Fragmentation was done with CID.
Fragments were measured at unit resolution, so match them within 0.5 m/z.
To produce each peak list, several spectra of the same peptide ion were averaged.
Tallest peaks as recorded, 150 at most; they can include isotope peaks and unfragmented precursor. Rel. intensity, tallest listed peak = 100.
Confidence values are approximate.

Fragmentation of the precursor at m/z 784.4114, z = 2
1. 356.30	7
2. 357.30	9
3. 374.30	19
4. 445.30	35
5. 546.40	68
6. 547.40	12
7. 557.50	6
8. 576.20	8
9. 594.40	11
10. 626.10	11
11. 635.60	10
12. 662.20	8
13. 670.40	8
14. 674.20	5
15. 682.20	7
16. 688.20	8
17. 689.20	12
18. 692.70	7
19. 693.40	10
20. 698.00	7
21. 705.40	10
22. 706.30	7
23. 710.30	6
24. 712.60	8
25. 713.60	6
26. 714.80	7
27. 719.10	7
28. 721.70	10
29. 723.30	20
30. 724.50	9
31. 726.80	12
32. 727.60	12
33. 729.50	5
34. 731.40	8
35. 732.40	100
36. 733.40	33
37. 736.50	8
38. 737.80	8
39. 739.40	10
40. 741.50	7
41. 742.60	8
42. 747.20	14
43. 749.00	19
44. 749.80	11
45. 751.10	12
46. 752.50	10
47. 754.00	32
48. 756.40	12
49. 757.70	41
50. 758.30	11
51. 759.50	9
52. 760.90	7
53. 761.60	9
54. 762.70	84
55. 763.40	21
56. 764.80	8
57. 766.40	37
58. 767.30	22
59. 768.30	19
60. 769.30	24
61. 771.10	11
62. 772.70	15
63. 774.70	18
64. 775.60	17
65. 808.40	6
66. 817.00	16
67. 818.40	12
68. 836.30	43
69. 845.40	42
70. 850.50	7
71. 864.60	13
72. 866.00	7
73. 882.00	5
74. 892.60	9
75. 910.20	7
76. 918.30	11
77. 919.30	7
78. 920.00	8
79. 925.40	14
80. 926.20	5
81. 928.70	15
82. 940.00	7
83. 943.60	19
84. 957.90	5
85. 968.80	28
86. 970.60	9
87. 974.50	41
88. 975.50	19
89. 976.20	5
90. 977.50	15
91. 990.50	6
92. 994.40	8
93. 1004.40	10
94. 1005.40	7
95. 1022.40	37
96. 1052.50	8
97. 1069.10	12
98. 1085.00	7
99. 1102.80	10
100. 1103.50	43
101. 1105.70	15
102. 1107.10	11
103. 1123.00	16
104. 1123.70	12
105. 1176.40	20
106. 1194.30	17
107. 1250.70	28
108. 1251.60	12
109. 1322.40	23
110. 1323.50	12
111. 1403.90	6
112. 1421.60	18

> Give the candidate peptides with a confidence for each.
1) FGLFEELWTAQVK | 0.99

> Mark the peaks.
y6 (732.40) | y5 (546.40) | b7 (836.30) | y9 (1103.50) | y7 (845.40) | y8 (974.50) | b8 (1022.40) | y4 (445.30) | y6 iso1 (733.40) | y10 (1250.70) | b6 (723.30) | y3 (374.30) | y8 iso1 (975.50) | b12 (1421.60) | b7-H2O (818.40) | y10 iso1 (1251.60) | b9 (1123.70) | y5 iso1 (547.40) | b5 (594.40) | b8-H2O (1004.40) | b5-H2O (576.20) | y3-H2O (356.30) | b8-H2O iso1 (1005.40) | a7 (808.40)

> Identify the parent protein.
Threonine--tRNA ligase, mitochondrial (Tars2, Q68FW7), residues 41 to 53.

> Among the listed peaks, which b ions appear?
b5, b6, b7, b8, b9 and b12.

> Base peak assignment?
The peak at m/z 732.40 is y6: the last 6 residues (WTAQVK), charge 1+.

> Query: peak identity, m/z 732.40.
Ion: y6. m/z: 732.40. Corresponds to the last 6 residues (WTAQVK), charge 1+.